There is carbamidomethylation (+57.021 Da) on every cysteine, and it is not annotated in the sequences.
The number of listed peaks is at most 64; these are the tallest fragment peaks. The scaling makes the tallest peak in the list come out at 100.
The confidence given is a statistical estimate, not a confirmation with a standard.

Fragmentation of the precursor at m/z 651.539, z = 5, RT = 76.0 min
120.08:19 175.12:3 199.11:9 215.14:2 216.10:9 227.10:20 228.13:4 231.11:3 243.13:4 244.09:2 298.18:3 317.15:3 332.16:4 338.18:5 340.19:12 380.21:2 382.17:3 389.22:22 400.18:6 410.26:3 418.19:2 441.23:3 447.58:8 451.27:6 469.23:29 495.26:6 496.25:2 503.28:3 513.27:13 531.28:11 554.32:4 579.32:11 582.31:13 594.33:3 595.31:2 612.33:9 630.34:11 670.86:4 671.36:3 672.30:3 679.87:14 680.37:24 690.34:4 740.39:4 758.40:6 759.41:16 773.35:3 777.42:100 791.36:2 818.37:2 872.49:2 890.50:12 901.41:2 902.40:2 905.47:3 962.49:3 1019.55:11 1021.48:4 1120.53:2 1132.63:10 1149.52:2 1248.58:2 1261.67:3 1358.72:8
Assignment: SQTTLVQFGLNEETFTVPELEIPTQIYR (99%)
Molecular formula: C147H229N35O48; Calculated monoisotopic mass: 3252.6554 Da; Matched intensity: 87%; Cleavages seen: 19 of 27; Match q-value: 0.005; Species: Saccharomyces cerevisiae; Order not shown by the fragments: S1-Q2, L10-V17
Peak identities: y6+ = 777.42, internal PELE = 469.23, y5+ = 680.37, y6++ = 389.22, internal PE = 227.10, immonium F = 120.08, y6-H2O+ = 759.41, y11++ = 679.87, b5-H2O+ = 513.27, internal PELEI = 582.31, internal PEL = 340.19, y7+ = 890.50, b6+ = 630.34, y8+ = 1019.55, b5+ = 531.28, y4+ = 579.32, y9+ = 1132.63, internal PT = 199.11, b2+ = 216.10, b6-H2O+ = 612.33, y11+ = 1358.72, y3+ = 451.27, b4-H2O+ = 400.18, b7+ = 758.40, y2+ = 338.18, internal EL = 243.13, y11-H2O++ = 670.86, b7-H2O+ = 740.39, internal VQ = 228.13, internal EIPT = 441.23, b8+ = 905.47, y10+ = 1261.67, y11-NH3++ = 671.36, b3+ = 317.15, y1+ = 175.12, internal TVP = 298.18, b9+ = 962.49, a5+ = 503.28, internal NE = 244.09, y6-H2O++ = 380.21, b4+ = 418.19, internal TL = 215.14, y7-H2O+ = 872.49

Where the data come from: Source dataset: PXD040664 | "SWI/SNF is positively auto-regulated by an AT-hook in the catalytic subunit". The sample is from Saccharomyces cerevisiae. Sample details: material: purified SWI/SNF complex bound to nucleosomes; treatment: BS3 crosslinking; dose: 115 uM BS3; time: 2 h crosslinking. Cleaved with trypsin. The fragmentation method was HCD, and the measurements were made on LTQ Orbitrap Elite.